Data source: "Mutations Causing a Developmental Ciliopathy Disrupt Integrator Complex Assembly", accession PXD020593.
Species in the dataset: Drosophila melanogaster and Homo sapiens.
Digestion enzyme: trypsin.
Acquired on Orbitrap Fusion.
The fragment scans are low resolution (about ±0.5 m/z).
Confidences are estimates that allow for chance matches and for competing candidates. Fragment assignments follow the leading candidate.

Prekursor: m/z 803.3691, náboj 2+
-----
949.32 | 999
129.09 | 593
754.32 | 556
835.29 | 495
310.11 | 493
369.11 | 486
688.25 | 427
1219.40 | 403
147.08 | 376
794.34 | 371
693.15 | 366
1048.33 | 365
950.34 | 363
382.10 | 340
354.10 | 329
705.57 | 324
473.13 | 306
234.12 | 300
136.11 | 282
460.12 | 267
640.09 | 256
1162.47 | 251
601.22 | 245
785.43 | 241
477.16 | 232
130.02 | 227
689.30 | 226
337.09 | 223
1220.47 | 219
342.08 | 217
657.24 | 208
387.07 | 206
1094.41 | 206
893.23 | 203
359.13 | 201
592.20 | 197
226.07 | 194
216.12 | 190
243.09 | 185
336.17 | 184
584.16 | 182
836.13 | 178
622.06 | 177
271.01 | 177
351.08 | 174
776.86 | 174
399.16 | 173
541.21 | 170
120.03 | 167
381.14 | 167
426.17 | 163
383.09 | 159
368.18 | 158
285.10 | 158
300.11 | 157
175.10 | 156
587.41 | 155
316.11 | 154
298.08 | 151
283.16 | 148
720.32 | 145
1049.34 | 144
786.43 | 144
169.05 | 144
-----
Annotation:
y1: 147.08
y2: 310.11
y3: 473.13
y4: 601.22
y5: 688.25
y6: 835.29
y7: 949.32
y8: 1048.33
y9: 1162.47
y10: 1219.40
b5: 316.11
b6: 387.07
b9: 657.24
y1-H2O: 129.09
y4-NH3: 584.16
b5-H2O: 298.08
b6-H2O: 369.11
b7-H2O: 426.17
b8-NH3: 541.21
b9-NH3: 640.09
a6: 359.13
p-H2O++: 794.34
Imm-F: 120.03
Imm-Y: 136.11
y5 isotope: 689.30
y6 isotope: 836.13
y7 isotope: 950.34
y8 isotope: 1049.34
y10 isotope: 1220.47
Peptide call: GGGSGAGNVNFSQYYK
Match probability: 99%
Competing matches: nothing close
Backbone bonds with an ion: 11 of 15
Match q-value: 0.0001
Protein match: RE62284p (Ced-12, Q8MS15)
Protein positions: 340-355
Taxon: Drosophila melanogaster
Order taken from the database: G1-G5